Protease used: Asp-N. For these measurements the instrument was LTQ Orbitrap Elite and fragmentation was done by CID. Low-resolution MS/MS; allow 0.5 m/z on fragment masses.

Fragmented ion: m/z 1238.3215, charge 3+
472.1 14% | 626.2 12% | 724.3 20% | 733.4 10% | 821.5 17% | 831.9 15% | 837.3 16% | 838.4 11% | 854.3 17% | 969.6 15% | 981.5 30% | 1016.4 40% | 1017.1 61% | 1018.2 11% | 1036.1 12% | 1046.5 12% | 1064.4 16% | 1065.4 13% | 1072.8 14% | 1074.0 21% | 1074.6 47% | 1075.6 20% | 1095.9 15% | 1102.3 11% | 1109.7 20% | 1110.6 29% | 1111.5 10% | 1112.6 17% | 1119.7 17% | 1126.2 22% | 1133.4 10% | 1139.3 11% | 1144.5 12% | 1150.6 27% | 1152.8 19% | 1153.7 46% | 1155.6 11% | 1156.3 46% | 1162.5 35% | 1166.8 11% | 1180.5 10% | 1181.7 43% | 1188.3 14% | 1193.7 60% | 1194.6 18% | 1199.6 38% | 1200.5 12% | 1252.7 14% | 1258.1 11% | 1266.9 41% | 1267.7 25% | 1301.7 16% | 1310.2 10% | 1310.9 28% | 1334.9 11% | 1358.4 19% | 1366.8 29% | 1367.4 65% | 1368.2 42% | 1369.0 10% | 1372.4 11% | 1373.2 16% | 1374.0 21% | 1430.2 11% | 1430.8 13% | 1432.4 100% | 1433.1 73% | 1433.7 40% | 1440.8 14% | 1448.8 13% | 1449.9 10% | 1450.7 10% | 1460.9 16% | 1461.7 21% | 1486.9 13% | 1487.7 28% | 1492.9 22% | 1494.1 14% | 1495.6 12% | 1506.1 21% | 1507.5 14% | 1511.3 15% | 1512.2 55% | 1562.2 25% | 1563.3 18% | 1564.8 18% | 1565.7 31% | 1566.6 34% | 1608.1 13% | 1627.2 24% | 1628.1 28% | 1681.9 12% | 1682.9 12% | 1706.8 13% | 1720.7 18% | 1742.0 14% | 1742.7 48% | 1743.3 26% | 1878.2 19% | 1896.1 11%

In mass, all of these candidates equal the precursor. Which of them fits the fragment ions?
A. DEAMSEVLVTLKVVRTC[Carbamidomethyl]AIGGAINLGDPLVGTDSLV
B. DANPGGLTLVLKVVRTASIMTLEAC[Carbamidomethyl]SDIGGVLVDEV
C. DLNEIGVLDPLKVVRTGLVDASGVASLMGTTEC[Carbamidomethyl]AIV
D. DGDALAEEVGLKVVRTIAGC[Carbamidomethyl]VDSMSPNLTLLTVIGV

Choice C (DLNEIGVLDPLKVVRTGLVDASGVASLMGTTEC[Carbamidomethyl]AIV). Matched ions (b and y): 6 for A, 6 for B, 31 for C and 4 for D.

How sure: 99%
Peak labels: 1432.4: b28++ | 1181.7: y11 or b23++ | 1266.9: b25++ | 1016.4: b19++ | 1199.6: b35+++ | 1162.5: y34+++ | 1566.6: y16 | 981.5: y9 | 1366.8: b27++ | 1743.3: y34++ | 1267.7: y25++ | 1562.2: b31++ | 1074.0: b20++ | 724.3: b7-NH3 | 1109.7: b21++ | 1564.8: y31++ | 854.3: b8 | 1373.2: y27++ | 1460.9: b29++ | 969.6: b9 | 1511.3: b30++ | 1742.0: b34++ | 472.1: b4 | 1252.7: y12 | 1486.9: y29++ | 1706.8: b33++ | 1495.6: y15 | 1682.9: y17 13C | 1681.9: y17 | 1430.2: y28++ | 1310.2: b26++